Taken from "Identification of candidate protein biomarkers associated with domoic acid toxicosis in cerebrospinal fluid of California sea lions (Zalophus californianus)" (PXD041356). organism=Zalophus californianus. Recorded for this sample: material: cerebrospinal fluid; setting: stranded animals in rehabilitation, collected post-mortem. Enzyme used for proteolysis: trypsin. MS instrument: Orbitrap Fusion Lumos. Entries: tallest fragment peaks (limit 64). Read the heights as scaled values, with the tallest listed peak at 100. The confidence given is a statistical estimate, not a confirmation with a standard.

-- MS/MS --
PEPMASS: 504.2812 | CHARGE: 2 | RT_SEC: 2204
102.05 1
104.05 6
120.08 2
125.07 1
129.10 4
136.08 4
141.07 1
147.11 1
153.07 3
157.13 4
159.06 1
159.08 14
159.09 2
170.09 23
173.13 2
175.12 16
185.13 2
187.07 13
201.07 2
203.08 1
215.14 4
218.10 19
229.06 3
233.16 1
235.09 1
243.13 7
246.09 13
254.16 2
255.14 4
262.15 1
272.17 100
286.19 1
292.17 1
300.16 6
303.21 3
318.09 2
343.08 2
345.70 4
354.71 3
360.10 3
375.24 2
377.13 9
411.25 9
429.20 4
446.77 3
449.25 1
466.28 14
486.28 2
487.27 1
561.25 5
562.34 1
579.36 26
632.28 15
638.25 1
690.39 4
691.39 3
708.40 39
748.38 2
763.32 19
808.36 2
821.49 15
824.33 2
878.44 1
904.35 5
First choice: DALEIYKR
Match confidence: very likely
Mods: none
Molecular formula: C45H74N12O14
Error: +3.1 ppm
Explained intensity: 39%
Cleavages seen: 7 of 7
Observed mass: 1006.548 Da
Fragment matches: 708.40 [y(5)]; 579.36 [y(4)]; 175.12 [y(1)]; 821.49 [y(6)]; 466.28 [y(3)]; 159.08 [a(2)]; 187.07 [b(2)]; 411.25 [y(6)++]; 300.16 [b(3)]; 136.08 [Imm-Y]; 345.70 [y(5)-H2O++]; 690.39 [y(5)-H2O]; 429.20 [b(4)]; 303.21 [y(2)]; 446.77 [y(7)++]; 354.71 [y(5)++]; 449.25 [y(3)-NH3]; 286.19 [y(2)-NH3]; 102.05 [Imm-E]; 562.34 [y(4)-NH3]